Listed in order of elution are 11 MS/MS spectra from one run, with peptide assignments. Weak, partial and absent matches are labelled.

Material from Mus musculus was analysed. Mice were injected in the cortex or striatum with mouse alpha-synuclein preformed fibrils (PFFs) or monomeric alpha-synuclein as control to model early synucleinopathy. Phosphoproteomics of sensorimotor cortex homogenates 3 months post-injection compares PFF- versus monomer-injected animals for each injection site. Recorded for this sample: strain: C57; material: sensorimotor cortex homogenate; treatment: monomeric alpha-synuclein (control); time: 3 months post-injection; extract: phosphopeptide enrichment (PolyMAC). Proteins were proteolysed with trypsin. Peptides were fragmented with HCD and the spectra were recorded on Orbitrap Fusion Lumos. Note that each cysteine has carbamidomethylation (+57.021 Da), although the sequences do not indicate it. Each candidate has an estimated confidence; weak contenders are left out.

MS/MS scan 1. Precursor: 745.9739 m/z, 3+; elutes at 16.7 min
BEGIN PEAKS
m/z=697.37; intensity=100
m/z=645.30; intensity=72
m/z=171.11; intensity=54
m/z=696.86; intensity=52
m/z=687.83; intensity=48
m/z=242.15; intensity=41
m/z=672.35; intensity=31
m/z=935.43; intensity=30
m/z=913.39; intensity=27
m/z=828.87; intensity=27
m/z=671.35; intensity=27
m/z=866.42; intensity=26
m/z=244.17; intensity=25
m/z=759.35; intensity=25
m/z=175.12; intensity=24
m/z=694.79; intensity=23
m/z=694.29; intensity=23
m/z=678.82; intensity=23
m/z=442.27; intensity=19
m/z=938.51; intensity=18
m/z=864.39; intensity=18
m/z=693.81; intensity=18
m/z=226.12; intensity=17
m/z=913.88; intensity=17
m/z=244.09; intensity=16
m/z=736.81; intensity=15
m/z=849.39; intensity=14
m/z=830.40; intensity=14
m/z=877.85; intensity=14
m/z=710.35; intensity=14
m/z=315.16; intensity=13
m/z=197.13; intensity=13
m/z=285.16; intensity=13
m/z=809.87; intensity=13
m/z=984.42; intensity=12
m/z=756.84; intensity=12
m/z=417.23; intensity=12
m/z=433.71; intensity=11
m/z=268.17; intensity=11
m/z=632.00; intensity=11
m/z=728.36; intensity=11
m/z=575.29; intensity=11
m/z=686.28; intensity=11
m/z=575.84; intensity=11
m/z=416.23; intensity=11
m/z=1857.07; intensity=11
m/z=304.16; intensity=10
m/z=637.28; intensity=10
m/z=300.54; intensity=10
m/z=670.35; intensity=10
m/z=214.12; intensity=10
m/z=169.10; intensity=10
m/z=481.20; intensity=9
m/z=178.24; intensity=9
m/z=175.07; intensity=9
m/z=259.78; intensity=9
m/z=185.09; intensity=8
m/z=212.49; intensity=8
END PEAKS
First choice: VAAAAGSGPS[+79.9663]PPCS[+79.9663]PGHDRER
P(correct): 80%
Lower-ranked matches: VAAAAGS[+79.9663]GPSPPCS[+79.9663]PGHDRER 20%
Species: Mus musculus
Labelled peaks (top candidate): 171.11: b2; 175.12: y1; 214.12: internal-AAA; 242.15: b3; 285.16: internal-AAAA; 304.16: y2; 433.71: y7^2; 575.29: y4; 645.30: y11-98^2; 694.29: y11^2; 694.79: y11^2 isotope; 849.39: y7-17; 866.42: y7; 877.85: y16-98^2; 913.39: y17-98^2; 935.43: y8-98; 984.42: y19-98^2

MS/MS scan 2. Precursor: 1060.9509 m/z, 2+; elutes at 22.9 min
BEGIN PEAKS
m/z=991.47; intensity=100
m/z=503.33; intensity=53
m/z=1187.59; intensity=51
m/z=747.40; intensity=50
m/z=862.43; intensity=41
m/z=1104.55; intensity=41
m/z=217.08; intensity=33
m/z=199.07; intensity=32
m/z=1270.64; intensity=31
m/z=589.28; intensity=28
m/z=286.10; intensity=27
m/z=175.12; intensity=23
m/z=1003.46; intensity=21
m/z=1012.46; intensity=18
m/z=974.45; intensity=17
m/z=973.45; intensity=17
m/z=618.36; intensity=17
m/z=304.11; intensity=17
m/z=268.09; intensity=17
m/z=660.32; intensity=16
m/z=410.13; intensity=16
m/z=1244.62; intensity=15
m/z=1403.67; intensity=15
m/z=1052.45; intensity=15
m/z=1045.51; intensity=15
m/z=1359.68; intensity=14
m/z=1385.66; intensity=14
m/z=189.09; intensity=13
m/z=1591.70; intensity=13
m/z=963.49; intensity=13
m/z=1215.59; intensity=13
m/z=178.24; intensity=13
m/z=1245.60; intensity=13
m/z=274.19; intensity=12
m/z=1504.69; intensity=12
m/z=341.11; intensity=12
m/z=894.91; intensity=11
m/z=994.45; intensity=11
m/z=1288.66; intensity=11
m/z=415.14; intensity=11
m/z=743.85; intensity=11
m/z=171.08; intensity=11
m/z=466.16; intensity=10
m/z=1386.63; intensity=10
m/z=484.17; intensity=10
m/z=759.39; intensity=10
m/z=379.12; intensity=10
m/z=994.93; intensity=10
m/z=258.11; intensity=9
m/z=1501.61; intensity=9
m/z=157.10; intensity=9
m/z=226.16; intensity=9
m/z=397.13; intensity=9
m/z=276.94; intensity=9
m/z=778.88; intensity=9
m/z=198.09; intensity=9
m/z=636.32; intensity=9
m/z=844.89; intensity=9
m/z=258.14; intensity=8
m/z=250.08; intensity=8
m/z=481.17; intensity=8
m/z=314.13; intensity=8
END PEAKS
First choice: ESSESTNTT[+79.9663]IEDEDTKVR
P(correct): 75%
Lower-ranked matches: ESSESTNT[+79.9663]TIEDEDTKVR 10%; ESSEST[+79.9663]NTTIEDEDTKVR 5%; ESSES[+79.9663]TNTTIEDEDTKVR 5%
Species: Mus musculus
Labelled peaks (top candidate): 175.12: y1; 189.09: a2; 199.07: b2-18; 217.08: b2; 274.19: y2; 286.10: b3-18; 304.11: b3; 415.14: b4-18; 503.33: y4; 618.36: y5; 747.40: y6; 862.43: y7; 973.45: y8-18; 974.45: y8-17; 991.47: y8; 1104.55: y9; 1187.59: y10-98

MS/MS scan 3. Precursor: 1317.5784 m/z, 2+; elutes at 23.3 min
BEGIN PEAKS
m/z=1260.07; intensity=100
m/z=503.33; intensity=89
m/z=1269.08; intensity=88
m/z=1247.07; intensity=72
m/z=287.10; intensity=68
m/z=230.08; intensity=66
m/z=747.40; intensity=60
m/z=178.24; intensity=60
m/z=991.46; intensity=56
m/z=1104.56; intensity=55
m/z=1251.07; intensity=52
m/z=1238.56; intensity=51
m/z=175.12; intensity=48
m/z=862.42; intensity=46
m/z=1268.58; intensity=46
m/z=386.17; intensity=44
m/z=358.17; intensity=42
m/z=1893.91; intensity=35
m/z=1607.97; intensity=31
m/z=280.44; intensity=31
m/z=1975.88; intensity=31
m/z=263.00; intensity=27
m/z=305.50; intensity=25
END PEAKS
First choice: NDGVKESSES[+79.9663]TNTTIEDEDTKVR
P(correct): 25%
Lower-ranked matches: NDGVKES[+79.9663]SESTNTTIEDEDTKVR 20%; NDGVKESS[+79.9663]ESTNTTIEDEDTKVR 20%; NDGVKESSEST[+79.9663]NTTIEDEDTKVR 10%
Labelled peaks (top candidate): 175.12: y1; 230.08: b2; 287.10: b3; 358.17: a4; 386.17: b4; 503.33: y4; 747.40: y6; 862.42: y7; 991.46: y8; 1104.56: y9; 1268.58: precursor-98^2; 1269.08: precursor-98^2 isotope

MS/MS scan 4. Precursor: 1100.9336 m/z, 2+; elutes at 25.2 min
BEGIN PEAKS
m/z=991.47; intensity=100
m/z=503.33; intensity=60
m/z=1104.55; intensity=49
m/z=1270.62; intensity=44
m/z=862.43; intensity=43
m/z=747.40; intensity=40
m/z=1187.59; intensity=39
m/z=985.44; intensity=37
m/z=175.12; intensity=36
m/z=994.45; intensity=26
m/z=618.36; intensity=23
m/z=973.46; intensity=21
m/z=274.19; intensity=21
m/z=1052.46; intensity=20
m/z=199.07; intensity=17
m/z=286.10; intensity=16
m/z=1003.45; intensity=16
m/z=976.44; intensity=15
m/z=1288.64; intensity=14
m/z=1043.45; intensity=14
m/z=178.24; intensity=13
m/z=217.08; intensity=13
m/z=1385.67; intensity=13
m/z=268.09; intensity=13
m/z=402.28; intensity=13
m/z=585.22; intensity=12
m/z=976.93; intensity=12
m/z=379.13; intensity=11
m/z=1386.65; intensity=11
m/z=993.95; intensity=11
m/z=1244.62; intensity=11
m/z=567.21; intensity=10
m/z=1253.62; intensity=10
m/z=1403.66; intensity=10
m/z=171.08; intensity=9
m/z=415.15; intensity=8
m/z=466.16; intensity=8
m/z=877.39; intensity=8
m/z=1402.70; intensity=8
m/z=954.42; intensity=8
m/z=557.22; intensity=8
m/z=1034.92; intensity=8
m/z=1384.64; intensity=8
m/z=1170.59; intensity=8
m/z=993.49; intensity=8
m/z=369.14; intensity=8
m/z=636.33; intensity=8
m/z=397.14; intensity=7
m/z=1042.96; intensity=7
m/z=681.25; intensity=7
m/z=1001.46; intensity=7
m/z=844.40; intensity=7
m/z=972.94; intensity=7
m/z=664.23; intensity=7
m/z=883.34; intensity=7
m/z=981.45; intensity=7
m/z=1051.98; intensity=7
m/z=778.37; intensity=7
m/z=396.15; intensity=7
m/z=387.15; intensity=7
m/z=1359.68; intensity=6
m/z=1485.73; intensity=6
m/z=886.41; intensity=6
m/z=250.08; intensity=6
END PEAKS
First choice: ESSES[+79.9663]TNTT[+79.9663]IEDEDTKVR
P(correct): 35%
Lower-ranked matches: ESS[+79.9663]ESTNTT[+79.9663]IEDEDTKVR 35%; ESSEST[+79.9663]NTT[+79.9663]IEDEDTKVR 20%
Species: Mus musculus
Labelled peaks (top candidate): 175.12: y1; 199.07: b2-18; 217.08: b2; 274.19: y2; 286.10: b3-18; 396.15: internal-TT[+79.9663]I; 402.28: y3; 415.15: b4-18; 503.33: y4; 618.36: y5; 747.40: y6; 862.43: y7; 973.46: y8-18; 991.47: y8; 1104.55: y9; 1187.59: y10-98; 1288.64: y11-98

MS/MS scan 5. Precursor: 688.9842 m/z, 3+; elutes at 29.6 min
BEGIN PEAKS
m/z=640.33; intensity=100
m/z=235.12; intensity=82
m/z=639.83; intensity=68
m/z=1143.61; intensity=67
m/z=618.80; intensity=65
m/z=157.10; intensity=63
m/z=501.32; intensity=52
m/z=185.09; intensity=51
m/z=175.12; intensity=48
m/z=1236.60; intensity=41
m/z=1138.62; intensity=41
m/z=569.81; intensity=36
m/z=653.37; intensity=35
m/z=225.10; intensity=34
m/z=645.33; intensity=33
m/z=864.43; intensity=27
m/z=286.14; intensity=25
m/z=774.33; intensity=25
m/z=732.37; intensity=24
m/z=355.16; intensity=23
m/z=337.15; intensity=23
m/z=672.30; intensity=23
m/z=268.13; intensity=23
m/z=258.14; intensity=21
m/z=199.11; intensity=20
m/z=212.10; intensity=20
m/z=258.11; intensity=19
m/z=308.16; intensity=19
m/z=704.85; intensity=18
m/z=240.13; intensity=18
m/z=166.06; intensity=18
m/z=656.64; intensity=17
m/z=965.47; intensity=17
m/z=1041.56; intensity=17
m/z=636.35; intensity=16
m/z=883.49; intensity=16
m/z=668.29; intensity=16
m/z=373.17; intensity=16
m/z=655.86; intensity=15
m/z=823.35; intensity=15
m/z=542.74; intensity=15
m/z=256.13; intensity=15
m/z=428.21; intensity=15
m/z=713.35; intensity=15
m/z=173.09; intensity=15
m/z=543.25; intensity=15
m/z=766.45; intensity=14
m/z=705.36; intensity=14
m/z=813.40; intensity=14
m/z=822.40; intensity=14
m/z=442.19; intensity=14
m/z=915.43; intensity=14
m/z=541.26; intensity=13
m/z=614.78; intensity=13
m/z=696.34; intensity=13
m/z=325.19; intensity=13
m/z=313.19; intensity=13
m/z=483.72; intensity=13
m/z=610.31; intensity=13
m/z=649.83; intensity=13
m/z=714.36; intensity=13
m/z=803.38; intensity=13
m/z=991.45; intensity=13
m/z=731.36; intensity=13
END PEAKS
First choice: SPTSSVATPSSTIS[+79.9663]T[+79.9663]PTKR
P(correct): 85%
Lower-ranked matches: SPTSSVATPSST[+79.9663]IST[+79.9663]PTKR 5%
Chemical formula: C79H139N23O37P2; Species: Mus musculus
Labelled peaks (top candidate): 157.10: a2; 175.12: y1; 185.09: b2; 258.14: a3; 268.13: b3-18; 286.14: b3; 355.16: b4-18; 373.17: b4; 442.19: b5-18; 501.32: y4; 541.26: b6-18; 618.80: y11-98^2; 704.85: y13-98^2; 713.35: b8-18; 731.36: b8; 803.38: y14^2; 864.43: y7-98; 965.47: y8-98; 1236.60: y11-98

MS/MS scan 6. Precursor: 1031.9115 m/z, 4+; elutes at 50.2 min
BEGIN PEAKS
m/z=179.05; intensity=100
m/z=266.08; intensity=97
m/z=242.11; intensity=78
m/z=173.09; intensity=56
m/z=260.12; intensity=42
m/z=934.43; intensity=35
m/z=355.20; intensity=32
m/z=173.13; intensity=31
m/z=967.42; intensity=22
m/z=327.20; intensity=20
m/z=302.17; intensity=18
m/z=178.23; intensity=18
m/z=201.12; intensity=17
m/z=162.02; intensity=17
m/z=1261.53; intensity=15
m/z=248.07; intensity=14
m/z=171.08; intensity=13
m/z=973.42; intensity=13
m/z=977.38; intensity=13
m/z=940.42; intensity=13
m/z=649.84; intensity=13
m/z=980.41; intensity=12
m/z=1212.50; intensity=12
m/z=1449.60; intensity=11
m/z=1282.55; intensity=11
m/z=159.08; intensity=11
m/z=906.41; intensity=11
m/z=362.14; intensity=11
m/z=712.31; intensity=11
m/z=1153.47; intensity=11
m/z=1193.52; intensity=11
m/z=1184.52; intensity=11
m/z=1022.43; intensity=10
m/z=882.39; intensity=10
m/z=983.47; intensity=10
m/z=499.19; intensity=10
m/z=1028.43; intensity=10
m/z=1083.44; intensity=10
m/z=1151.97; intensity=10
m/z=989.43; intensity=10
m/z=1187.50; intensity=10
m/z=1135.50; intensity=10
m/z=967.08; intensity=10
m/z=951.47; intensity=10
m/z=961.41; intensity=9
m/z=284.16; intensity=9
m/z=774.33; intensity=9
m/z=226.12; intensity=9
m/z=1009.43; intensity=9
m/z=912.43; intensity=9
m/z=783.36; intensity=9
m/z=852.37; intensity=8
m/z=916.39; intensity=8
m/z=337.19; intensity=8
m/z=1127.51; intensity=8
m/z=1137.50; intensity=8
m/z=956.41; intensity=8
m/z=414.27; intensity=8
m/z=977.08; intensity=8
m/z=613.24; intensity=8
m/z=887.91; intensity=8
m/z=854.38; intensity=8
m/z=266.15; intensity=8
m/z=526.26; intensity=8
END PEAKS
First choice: no peptide assigned

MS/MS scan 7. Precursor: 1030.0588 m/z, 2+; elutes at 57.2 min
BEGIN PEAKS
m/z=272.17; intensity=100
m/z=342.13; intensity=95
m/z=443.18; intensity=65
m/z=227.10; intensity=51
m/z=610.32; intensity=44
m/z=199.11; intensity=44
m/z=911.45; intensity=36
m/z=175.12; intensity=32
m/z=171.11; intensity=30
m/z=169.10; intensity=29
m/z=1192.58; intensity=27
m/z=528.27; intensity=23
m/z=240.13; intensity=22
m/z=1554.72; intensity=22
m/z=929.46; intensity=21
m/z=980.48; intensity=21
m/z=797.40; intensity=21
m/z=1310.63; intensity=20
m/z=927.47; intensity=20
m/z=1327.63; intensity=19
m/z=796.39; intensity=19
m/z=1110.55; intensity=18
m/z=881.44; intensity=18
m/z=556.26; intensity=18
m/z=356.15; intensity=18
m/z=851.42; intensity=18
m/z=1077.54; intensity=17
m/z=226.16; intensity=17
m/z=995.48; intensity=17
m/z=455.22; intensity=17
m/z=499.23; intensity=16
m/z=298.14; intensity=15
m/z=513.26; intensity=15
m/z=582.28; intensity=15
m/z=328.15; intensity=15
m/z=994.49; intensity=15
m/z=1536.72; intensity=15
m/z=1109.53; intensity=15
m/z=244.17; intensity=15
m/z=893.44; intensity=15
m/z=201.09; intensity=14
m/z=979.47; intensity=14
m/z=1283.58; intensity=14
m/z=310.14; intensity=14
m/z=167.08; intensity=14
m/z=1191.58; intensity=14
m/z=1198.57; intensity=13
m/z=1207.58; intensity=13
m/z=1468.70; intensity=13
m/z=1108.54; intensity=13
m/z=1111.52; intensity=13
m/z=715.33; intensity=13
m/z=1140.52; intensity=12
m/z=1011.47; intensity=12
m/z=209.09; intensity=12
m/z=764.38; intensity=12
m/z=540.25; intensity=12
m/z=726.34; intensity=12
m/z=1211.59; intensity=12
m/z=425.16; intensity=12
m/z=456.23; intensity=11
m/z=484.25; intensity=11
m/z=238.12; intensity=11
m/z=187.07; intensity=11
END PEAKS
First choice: DPAAAPATGNKNAHLVSLRR
P(correct): 50%
Labelled peaks: 175.12: y1; 994.49: b11; 1108.54: b12; 1109.53: b12 isotope; 1110.55: b12 2nd isotope

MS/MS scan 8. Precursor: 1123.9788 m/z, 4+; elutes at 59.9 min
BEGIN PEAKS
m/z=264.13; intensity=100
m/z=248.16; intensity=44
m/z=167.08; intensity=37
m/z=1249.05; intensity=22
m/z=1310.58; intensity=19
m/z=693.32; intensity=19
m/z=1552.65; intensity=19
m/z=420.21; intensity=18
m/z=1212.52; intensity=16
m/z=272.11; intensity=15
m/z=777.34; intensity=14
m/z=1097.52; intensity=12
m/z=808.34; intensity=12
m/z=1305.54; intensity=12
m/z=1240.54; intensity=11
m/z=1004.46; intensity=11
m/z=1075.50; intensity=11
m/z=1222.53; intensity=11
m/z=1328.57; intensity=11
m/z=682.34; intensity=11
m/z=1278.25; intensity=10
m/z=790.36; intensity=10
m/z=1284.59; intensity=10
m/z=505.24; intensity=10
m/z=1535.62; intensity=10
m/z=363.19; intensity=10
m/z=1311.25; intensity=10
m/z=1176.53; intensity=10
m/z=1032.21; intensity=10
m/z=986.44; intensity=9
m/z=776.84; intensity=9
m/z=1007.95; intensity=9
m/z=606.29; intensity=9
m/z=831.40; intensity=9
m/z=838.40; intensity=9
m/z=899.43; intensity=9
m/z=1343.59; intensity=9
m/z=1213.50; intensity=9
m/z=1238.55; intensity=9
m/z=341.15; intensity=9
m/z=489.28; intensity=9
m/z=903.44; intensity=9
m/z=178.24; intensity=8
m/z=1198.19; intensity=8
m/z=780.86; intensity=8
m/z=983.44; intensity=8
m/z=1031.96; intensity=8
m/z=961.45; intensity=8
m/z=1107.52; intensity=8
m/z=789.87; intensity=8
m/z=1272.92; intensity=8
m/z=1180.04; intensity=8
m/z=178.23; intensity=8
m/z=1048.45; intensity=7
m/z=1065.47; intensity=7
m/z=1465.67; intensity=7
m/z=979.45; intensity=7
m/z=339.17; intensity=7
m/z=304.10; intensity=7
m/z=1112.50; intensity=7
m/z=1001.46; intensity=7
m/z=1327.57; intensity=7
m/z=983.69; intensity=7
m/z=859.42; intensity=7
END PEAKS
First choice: MAS[+79.9663]PPPSGPPSAAHTPFHQS[+79.9663]PVEEKSEPQDFQEDSWGDTK
P(correct): 25%
Lower-ranked matches: MAS[+79.9663]PPPSGPPSAAHT[+79.9663]PFHQSPVEEKSEPQDFQEDSWGDTK 10%; MAS[+79.9663]PPPSGPPSAAHTPFHQSPVEEKS[+79.9663]EPQDFQEDSWGDTK 10%; MASPPPSGPPSAAHT[+79.9663]PFHQS[+79.9663]PVEEKSEPQDFQEDSWGDTK 5%
Labelled peaks (top candidate): 248.16: y2; 272.11: b3-98; 339.17: internal-PPSG; 341.15: internal-PQD; 363.19: y3; 420.21: y4; 606.29: y5; 693.32: y6; 776.84: y13^2; 777.34: y13^2 isotope; 808.34: y7; 1065.47: y9; 1212.52: y10; 1310.58: y35^3; 1465.67: b16-98; 1535.62: y13-17; 1552.65: y13

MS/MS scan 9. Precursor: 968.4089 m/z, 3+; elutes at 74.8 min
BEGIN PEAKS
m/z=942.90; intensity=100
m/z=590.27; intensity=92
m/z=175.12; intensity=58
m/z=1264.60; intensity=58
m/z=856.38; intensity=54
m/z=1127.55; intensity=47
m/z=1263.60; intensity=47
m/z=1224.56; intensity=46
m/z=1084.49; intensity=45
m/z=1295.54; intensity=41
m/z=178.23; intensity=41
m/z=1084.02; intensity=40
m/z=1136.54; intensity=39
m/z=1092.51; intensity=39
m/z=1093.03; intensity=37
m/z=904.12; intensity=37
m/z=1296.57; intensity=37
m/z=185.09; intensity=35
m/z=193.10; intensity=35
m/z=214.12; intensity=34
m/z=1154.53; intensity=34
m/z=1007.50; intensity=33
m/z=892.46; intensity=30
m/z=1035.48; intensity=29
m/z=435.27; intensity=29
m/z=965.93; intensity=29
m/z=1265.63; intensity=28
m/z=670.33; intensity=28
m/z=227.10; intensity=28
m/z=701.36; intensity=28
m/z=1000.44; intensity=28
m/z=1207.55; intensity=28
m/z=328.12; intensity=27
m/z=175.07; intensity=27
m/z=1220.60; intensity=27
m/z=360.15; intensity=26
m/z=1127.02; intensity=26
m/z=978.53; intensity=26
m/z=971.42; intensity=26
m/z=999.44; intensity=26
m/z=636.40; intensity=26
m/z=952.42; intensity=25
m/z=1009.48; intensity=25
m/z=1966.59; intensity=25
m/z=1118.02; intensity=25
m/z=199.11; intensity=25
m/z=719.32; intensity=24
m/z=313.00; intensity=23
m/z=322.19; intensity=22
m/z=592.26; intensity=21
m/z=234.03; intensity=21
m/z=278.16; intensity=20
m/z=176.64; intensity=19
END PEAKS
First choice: SSGQGYEVIPDDFDAAS[+79.9663]LDHEPCASR
P(correct): 90%
Chemical formula: C118H176N33O49PS; Species: Mus musculus
Labelled peaks: 175.07: b2; 175.12: y1; 328.12: internal-PDD; 360.15: b4; 590.27: y5; 719.32: y6; 856.38: y7; 942.90: y17-98^2; 999.44: y18-98^2; 1084.49: y9; 1224.56: y11-98

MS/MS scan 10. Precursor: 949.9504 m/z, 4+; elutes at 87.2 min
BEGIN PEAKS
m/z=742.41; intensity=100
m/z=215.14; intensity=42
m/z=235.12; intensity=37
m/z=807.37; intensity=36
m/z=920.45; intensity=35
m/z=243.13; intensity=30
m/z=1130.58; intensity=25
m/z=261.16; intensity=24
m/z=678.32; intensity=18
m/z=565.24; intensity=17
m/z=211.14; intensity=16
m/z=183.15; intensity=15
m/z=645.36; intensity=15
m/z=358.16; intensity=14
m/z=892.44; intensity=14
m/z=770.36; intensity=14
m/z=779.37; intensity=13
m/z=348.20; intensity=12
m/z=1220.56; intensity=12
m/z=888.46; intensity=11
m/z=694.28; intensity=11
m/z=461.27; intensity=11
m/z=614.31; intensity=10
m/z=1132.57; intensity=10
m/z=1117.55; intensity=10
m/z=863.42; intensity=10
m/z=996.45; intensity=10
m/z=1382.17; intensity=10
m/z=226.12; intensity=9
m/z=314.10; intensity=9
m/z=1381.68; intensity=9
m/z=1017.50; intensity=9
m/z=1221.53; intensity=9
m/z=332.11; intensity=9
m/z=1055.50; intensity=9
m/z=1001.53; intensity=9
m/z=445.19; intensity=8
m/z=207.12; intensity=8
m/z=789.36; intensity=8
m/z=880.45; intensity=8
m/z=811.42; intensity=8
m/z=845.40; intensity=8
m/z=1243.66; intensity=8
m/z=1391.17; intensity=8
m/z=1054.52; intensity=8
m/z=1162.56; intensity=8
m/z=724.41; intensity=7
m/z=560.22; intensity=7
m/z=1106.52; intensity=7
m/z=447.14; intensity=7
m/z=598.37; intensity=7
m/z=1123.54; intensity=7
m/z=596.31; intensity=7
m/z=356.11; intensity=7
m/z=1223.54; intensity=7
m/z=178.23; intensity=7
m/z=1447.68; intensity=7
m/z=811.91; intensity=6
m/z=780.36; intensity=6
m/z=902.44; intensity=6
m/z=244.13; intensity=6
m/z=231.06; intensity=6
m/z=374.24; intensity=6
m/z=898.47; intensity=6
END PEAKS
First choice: IEDSQPHIPLIDDTDLEEDAALKQNSS[+79.9663]PPSSLNK
P(correct): 80%
Lower-ranked matches: IEDSQPHIPLIDDTDLEEDAALKQNS[+79.9663]SPPSSLNK 10%
Species: Mus musculus
Labelled peaks (top candidate): 183.15: internal-IP-28; 207.12: internal-PH-28; 211.14: internal-IP; 215.14: a2; 226.12: internal-QP; 231.06: internal-DD; 235.12: internal-PH; 243.13: b2; 244.13: y2-17; 261.16: y2; 314.10: internal-EDS-18; 332.11: internal-EDS; 348.20: internal-PHI; 358.16: b3; 374.24: y3; 445.19: b4; 447.14: internal-DDTD; 461.27: y4; 596.31: internal-PPSSLN; 645.36: y6; 724.41: y7-18; 742.41: y7; 779.37: b14-17^2; 789.36: b7-18; 807.37: b7; 811.42: y8-98; 845.40: b15^2; 898.47: y9-98; 902.44: b8-18; 920.45: b8; 996.45: y9; 1017.50: b9; 1130.58: b10; 1221.53: y11-17; 1243.66: b11

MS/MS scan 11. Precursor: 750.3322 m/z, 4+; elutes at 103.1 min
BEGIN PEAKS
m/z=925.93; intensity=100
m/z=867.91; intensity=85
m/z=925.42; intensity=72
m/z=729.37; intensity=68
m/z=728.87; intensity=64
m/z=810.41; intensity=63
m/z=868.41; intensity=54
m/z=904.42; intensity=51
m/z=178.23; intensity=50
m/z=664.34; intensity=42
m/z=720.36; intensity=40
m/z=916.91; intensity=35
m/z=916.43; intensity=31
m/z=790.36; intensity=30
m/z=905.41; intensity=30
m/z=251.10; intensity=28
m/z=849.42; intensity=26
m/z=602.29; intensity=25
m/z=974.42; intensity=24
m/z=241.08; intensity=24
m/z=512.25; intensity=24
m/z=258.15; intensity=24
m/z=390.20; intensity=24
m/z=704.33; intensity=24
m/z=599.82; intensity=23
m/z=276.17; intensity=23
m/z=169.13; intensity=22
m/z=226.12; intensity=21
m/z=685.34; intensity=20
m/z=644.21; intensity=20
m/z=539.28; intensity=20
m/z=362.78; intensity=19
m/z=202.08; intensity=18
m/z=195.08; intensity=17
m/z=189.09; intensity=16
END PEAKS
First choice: FKGPGDTSNFDDYEEEEIRVS[+79.9663]INEK
P(correct): 90%
Chemical formula: C126H189N32O51P; Species: Mus musculus
Labelled peaks: 189.09: internal-TS; 202.08: internal-SN; 258.15: y2-18; 276.17: b2; 390.20: y3; 599.82: y10-98^2; 602.29: b6; 664.34: y11-98^2; 685.34: b7-18; 704.33: y11-18^2; 728.87: y12-98^2; 729.37: y12-98^2 isotope; 790.36: b8; 810.41: y13-98^2; 867.91: y14-98^2; 904.42: b9; 916.91: y14^2; 925.42: y15-98^2; 925.93: y15-98^2 isotope; 974.42: y15^2